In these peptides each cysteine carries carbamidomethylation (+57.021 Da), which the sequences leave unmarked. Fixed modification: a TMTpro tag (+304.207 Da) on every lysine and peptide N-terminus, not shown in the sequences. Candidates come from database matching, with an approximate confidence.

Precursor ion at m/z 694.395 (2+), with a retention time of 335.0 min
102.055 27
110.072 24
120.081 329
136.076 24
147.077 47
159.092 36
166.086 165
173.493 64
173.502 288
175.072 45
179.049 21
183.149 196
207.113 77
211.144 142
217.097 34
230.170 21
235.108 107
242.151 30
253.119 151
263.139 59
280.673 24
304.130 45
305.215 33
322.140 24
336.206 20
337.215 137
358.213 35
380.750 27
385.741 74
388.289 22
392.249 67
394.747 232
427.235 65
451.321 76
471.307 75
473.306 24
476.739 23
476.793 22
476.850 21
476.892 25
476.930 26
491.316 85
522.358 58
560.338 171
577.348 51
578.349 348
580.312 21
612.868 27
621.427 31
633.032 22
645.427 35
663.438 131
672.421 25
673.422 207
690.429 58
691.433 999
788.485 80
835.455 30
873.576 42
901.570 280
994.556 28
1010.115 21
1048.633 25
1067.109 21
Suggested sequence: SVSLPIFSSF (0.99)
Calculated monoisotopic mass: 1386.7720 Da
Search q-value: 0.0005
From protein: Ribosomal L1 domain-containing protein 1 (Rsl1d1, Q8BVY0)
Protein positions: 257-266
Measured neutral mass: 1386.775 Da
Specificity: one end was not made by the enzyme
Residues whose order the peaks leave open: none
Annotated peaks: 120.081 -> F immonium | 147.077 -> SS-CO internal | 166.086 -> y_1 | 175.072 -> SS internal | 183.149 -> LP-CO internal | 211.144 -> LP internal | 235.108 -> y_2-H2O | 253.119 -> y_2 | 305.215 -> whole tag | 322.140 -> y_3-H2O | 358.213 -> PIF internal | 392.249 -> b_1 | 473.306 -> b_2-H2O | 491.316 -> b_2 | 560.338 -> b_3-H2O | 578.349 -> b_3 | 663.438 -> a_4 | 673.422 -> b_4-H2O | 691.433 -> b_4 | 788.485 -> b_5 | 873.576 -> a_6 | 901.570 -> b_6 | 1048.633 -> b_7

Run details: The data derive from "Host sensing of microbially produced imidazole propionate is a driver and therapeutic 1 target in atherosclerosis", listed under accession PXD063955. The sample was sourced from Mus musculus. The study tests whether the microbial metabolite imidazole propionate (ImP) drives atherosclerosis through the imidazoline-1 receptor in myeloid cells. Mouse bone marrow-derived macrophages and embryonic fibroblasts were treated in vitro with or without ImP (10 µM), with or without the receptor antagonist AGN192403, for 3 h, then analysed by proteomics and phosphoproteomics. Protease: trypsin. Instrument: Orbitrap Fusion; fragmentation: HCD.